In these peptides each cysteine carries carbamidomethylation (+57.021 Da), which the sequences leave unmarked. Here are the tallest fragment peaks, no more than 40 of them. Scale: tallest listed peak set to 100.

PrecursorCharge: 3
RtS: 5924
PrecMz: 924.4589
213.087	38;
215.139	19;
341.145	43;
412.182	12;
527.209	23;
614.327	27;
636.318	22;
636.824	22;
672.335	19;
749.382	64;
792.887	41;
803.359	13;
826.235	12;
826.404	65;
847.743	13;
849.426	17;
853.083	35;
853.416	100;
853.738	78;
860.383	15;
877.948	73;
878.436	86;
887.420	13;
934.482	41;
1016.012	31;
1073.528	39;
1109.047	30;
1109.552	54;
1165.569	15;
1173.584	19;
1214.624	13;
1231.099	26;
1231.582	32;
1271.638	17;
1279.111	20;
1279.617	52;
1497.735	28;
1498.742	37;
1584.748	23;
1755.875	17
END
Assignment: LTPDQADYLGLSPEGPYKPDIYRY
Est. probability: 0.99
Modifications: none
Monoisotopic mass: 2770.3490 Da
Matched intensity: 70%
Bond coverage: 13 of 23
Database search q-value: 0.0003
Protein match: Adenosylhomocysteinase (RvY_08656-1, A0A1D1VC70)
Position in protein: 426-449
Residues the ladder does not order: L1-T2, P3-Q5, P13-E14, P16-K18, P19-D20, I21-Y24
Ion assignments: 853.416 y22(3+) isotope, 877.948 y15(2+), 826.404 y6, 1109.552 y19(2+) isotope, 1279.617 y22(2+) isotope, 341.145 internal PDQ, 792.887 y13(2+), 934.482 y16(2+), 1073.528 y18(2+), 213.087 internal PD, 1498.742 y12 isotope, 853.083 y22(3+), 1016.012 y17(2+), 1109.047 y19(2+), 1497.735 y12, 614.327 y4, 527.209 internal PDQAD, 1584.748 y13, 636.824 y10(2+) isotope, 636.318 y10(2+), 1279.111 y22(2+), 215.139 b2, 672.335 internal PEGPYK, 1271.638 y10, 849.426 y14(2+), 1214.624 y9, 412.182 internal PDQA

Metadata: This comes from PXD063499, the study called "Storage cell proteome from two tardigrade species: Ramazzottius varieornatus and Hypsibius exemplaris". The study's record names Ramazzottius varieornatus and Hypsibius exemplaris. The digestion used trypsin. Fragmentation was carried out by HCD, with Orbitrap Exploris 480 as the instrument.